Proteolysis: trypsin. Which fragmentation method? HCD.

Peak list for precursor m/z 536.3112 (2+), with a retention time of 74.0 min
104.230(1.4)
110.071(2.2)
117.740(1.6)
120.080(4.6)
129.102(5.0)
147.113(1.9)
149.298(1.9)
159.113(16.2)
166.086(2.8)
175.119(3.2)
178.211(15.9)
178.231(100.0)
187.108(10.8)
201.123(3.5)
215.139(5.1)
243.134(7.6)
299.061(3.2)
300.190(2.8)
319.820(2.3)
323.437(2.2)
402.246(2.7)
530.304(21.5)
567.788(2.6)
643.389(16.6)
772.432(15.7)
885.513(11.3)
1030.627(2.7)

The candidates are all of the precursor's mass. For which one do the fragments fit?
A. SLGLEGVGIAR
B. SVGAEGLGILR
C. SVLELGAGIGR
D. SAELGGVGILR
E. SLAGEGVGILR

Candidate C, SVLELGAGIGR.

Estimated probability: 0.99
Peak identities: 530.304 (y6); 643.389 (y7); 159.113 (a2); 772.432 (y8); 885.513 (y9); 187.108 (b2); 175.119 (y1); 300.190 (b3); 402.246 (y4)